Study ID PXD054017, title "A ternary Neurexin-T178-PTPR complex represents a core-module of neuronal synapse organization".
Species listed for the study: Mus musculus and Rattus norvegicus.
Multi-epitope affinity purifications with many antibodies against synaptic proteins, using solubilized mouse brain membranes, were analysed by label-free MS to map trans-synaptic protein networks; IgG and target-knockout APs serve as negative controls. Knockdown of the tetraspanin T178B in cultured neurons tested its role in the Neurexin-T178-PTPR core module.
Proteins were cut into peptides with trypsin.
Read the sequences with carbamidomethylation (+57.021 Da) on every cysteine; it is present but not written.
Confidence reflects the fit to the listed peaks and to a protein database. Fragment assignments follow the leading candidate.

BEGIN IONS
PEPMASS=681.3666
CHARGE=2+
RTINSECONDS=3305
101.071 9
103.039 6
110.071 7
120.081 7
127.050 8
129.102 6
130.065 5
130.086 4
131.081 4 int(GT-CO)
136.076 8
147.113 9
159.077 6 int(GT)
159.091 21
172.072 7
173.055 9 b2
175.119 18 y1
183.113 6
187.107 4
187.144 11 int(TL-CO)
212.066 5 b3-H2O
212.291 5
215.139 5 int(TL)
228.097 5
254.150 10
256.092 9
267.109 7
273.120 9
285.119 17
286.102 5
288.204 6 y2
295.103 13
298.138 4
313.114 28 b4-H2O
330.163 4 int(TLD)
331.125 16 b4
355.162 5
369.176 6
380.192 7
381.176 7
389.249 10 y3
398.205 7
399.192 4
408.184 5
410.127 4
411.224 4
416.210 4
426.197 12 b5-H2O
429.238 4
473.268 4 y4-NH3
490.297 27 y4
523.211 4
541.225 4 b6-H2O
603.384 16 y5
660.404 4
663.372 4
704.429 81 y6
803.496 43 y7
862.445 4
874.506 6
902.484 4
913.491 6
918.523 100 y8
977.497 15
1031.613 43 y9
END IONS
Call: GDGTLDVTITTLR
Conf.: 99%
PTMs: none; Formula: C57H100N16O22; Monoisotopic mass: 1360.7198 Da; Explained intensity: 61%; Precursor neutral mass: 1360.719 Da